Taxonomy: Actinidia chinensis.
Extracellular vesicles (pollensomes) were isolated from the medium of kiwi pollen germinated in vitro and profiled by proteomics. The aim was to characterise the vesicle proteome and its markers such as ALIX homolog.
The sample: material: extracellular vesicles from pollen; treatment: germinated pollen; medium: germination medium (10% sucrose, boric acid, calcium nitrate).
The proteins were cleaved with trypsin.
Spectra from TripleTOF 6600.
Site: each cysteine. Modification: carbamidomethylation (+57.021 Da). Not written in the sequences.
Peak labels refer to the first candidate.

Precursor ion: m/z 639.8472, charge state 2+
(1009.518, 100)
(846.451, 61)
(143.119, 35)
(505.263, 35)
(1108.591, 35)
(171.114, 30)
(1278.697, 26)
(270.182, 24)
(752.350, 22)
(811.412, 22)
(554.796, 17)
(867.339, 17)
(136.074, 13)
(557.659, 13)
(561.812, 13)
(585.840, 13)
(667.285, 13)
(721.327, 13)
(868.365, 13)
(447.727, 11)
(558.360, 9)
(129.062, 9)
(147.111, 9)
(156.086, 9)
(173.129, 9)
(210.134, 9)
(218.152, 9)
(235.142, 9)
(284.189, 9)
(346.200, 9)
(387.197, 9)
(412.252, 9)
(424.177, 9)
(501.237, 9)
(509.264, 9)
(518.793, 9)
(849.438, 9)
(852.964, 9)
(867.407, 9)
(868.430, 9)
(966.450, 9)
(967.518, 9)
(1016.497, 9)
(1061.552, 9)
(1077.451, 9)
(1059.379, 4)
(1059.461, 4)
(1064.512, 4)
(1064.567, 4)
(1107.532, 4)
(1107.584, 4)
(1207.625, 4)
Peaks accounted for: immonium Y = 136.074; a2 = 143.119; y1 = 147.111; b2 = 171.114; y2 = 218.152; b3 = 270.182; y8^2+ = 505.263; y9^2+ = 554.796; y5 = 558.360; b6 = 721.327; y7 = 846.451; y8 = 1009.518; b9 = 1061.552; y9 = 1108.591; p = 1278.697
Proposed peptide: AVVYCQVLQAK
Confidence: 0.99
Mods: only the fixed ones | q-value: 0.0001 | From protein: Dynamin-related protein like (CEY00_Acc32852, A0A2R6P3K7) | Taxon: Actinidia chinensis | Measured neutral mass: 1277.680 Da